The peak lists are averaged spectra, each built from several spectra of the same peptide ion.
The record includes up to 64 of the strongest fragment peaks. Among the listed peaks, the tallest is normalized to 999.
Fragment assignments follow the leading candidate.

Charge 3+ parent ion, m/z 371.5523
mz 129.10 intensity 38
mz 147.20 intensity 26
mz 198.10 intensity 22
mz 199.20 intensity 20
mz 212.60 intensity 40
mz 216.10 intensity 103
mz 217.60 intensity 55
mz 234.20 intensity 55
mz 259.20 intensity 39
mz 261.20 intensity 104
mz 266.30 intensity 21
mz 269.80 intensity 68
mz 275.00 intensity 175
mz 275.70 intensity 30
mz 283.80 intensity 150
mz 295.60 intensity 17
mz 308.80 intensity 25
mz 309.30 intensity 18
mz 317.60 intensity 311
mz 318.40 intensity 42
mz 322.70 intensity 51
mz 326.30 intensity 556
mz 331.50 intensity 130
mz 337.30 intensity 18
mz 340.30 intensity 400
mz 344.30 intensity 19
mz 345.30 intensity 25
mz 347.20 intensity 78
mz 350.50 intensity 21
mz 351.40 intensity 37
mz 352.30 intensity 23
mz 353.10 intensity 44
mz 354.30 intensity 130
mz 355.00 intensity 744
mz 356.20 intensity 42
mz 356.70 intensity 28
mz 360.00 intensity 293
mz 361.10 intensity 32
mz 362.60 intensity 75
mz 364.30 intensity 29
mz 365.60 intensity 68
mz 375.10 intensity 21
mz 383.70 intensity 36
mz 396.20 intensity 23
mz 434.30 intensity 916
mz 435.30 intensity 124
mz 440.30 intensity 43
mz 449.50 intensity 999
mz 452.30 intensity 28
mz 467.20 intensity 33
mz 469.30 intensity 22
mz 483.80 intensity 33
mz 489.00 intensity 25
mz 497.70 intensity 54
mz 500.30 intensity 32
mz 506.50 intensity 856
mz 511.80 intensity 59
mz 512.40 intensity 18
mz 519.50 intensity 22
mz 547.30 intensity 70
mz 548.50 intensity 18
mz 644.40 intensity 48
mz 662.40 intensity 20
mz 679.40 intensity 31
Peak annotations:
147.20  y1 +K
234.20  y2 +S
347.20  y3 +I
434.30  y4 +S
547.30  y5 +I
644.40  y6 +P
322.70  y6++
449.50  y8++ +RP
506.50  y9++ +N
216.10  b2 +TN
469.30  b4 +RP
283.80  b5++ +P
679.40  b6 +I
340.30  b6++
383.70  b7++ +S
483.80  b9++ +IS
129.10  y1-H2O
198.10  b2-H2O
354.30  b3-H2O
275.00  b5-H2O++ or b5-NH3++
435.30  y4 iso1
Plausible peptides:
1. TNRPPISISK	99%
Elemental formula: C48H85N15O15
Calculated monoisotopic mass: 1111.6350 Da

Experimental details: The sample originates from Schizosaccharomyces pombe. The data were collected using CID fragmentation. Fragments were measured at unit resolution, so match them within 0.5 m/z.